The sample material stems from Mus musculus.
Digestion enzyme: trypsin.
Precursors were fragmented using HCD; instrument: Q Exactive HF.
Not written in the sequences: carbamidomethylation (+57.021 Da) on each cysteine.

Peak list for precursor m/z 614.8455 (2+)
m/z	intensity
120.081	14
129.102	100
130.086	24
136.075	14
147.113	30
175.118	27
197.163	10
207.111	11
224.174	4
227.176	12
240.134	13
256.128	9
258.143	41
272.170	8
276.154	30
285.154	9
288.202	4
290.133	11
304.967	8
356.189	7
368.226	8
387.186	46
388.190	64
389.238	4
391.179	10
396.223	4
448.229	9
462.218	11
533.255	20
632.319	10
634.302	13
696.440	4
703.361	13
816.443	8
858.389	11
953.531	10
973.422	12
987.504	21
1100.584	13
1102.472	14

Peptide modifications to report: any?
Nope.

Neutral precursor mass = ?
(m/z − 1.00728) × 2 = 1227.676 Da.

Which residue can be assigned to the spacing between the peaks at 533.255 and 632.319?
The two peaks differ by 99.064; this matches valine (V), residue mass 99.068.

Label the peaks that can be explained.
147.113,y1 +K
276.154,y2 +E
391.179,y3 +D
462.218,y4 +A
533.255,y5 +A
632.319,y6 +V
703.361,y7 +A
816.443,y8 +L
987.504,y10 +GN
1100.584,y11 +L
696.440,b7
953.531,b10 +AAD
129.102,y1-18
130.086,y1-17
258.143,y2-18
224.174,b2-18
396.223,b4-17
285.154,LGN internal
356.189,GNLA internal

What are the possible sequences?
KLGNLAVAADEK (prob. 99%)

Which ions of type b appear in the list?
b7 and b10.

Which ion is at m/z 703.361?
mz=703.361; ion=y7; description=the last 7 residues (AVAADEK), charge 1+

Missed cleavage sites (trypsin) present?
1, after K1.